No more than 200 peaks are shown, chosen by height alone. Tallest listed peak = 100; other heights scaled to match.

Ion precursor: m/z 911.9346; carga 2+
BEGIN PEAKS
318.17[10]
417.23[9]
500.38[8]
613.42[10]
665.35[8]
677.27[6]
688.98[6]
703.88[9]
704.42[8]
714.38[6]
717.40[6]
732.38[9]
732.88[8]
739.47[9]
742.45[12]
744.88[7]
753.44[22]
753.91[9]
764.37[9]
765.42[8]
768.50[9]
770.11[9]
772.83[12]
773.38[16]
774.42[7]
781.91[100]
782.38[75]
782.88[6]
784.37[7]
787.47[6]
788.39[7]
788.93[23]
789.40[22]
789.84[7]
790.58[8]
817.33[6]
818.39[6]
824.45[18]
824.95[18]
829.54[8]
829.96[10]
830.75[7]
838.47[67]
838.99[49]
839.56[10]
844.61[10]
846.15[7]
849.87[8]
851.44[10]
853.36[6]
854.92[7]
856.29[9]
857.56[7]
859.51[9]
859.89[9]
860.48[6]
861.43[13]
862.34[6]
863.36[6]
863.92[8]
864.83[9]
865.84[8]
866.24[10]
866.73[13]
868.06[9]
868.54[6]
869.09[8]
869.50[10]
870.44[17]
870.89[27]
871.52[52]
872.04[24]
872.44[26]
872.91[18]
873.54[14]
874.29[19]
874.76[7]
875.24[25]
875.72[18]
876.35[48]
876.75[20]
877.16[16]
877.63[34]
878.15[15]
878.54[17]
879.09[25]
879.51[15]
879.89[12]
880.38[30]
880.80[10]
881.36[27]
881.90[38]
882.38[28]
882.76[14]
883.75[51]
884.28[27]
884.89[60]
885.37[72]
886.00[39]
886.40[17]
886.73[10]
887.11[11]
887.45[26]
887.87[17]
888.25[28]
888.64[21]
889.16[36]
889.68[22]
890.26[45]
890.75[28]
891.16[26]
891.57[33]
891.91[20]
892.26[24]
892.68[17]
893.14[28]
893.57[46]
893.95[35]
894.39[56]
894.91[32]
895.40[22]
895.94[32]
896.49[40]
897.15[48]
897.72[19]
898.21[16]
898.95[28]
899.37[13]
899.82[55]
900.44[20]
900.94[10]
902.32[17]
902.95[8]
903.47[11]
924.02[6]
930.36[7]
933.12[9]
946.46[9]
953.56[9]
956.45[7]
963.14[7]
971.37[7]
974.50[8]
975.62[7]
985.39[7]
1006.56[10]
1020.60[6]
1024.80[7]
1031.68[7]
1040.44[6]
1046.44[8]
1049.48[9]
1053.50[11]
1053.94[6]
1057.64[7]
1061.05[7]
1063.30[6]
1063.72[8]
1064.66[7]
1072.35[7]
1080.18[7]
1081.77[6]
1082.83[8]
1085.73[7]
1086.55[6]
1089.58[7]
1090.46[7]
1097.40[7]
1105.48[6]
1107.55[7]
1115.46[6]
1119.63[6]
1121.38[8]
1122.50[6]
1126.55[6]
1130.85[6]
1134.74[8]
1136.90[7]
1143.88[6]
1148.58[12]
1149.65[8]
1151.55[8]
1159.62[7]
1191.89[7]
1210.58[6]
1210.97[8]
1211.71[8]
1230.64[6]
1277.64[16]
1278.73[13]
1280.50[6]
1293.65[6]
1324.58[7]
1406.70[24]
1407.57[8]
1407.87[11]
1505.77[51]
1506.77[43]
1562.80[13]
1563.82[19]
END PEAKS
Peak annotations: 318.17: y3 +GIE, 417.23: y4 +V, 838.47: y7 +YEE, 953.56: y8 +D, 1210.58: y10 +EK, 500.38: b5, 613.42: b6 +L, 742.45: b7 +E, 870.44: b8 +K, 985.39: b9 +D, 1148.58: b10 +Y, 1277.64: b11 +E, 1406.70: b12 +E, 1505.77: b13 +V, 1562.80: b14 +G, 781.91: b14++, 853.36: b8-NH3, 714.38: a7, 1149.65: b10 M+1, 1278.73: b11 M+1, 1407.57: b12 M+1, 1506.77: b13 M+1
Sequences that fit: {"EDLAALEKDYEEVGIE": "75%"}
Precursor neutral mass: 1821.855 Da

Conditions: Filters extracted with SDS detergent method; 2 µg peptides injected on Dionex RSLCnano with online 2D active modulation, Orbitrap Fusion, MS1 380-1580 m/z at 240K resolution, data-dependent MS2. Digestion was done with trypsin. Spectra were acquired on Orbitrap Fusion. Expect fragment mass errors of up to 0.5 m/z.